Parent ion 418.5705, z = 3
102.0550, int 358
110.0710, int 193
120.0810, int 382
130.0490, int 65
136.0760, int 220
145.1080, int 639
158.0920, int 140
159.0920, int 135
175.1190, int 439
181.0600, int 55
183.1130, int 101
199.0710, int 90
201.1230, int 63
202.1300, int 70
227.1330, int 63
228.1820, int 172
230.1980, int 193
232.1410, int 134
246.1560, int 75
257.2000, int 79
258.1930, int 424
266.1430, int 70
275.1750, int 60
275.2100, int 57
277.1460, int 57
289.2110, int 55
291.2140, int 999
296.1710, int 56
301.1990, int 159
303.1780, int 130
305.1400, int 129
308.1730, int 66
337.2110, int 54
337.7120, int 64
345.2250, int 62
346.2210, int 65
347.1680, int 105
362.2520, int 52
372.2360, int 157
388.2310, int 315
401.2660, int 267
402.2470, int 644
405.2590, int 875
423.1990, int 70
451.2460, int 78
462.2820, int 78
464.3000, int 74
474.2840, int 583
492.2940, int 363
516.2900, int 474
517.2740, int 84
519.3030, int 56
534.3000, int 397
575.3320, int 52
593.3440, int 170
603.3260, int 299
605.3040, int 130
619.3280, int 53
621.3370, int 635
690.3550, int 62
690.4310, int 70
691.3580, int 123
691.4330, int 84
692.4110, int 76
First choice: [iTRAQ4plex]-LFSEVENK[iTRAQ4plex]
Estimated probability: 99%
Calculated monoisotopic mass: 1252.6907 Da; Intensity explained: 58%; Backbone bonds with an ion: 6 of 7; Precursor neutral mass: 1252.690 Da; Order not shown by the fragments: E6-N7
Fragment annotation:
291.2140  y(1)
405.2590  b(2)
145.1080  whole tag
621.3370  b(4)
474.2840  b(3)-18
516.2900  y(3)-18
258.1930  b(1)
534.3000  y(3)
120.0810  imm. F
492.2940  b(3)
102.0550  imm. E
388.2310  y(2)-17
603.3260  b(4)-18
230.1980  a(1)
593.3440  a(4)
517.2740  y(3)-17
464.3000  a(3)

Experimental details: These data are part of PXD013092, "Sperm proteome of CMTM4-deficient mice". The sample was sourced from Mus musculus. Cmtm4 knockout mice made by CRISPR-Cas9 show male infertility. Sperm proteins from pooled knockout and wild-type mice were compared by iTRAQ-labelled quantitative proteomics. Conditions of this sample: material: sperm; itraq mix: Cmtm4 knockout and wild type. Digestion enzyme: trypsin. Data were collected on Q Exactive.